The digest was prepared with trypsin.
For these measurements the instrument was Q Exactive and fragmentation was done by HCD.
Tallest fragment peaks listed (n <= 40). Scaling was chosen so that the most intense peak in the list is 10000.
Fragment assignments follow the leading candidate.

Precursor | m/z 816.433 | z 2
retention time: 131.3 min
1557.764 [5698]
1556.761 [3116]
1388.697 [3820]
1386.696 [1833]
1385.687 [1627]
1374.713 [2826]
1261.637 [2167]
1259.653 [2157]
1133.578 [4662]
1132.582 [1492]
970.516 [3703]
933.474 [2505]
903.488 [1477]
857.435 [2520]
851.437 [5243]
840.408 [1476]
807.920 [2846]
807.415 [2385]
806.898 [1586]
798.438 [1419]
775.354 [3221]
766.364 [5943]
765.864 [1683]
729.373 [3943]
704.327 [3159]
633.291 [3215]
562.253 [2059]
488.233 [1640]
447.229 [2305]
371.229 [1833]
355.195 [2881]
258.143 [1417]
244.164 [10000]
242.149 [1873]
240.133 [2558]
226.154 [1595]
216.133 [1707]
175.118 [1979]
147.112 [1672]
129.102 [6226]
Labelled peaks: y1 147.112; y2 244.164; y4 488.233; y7 729.373; y8 857.435; y9 970.516; y10 1133.578; y11 1261.637; y12 1374.713; b2 258.143; b3 371.229; b7 903.488; b11 1259.653; b12 1388.697; y1-H2O 129.102; y2-H2O 226.154; y3-H2O 355.195; y8-NH3 840.408; b2-H2O 240.133; parent-NH3^2 807.920; int. LQ 242.149
Best hit: KELQYLQGAIDEPK (prob. 0.99)
Mods: none | Backbone bonds with an ion: 10 of 13 | Order taken from the database: K1-E2, G8-I10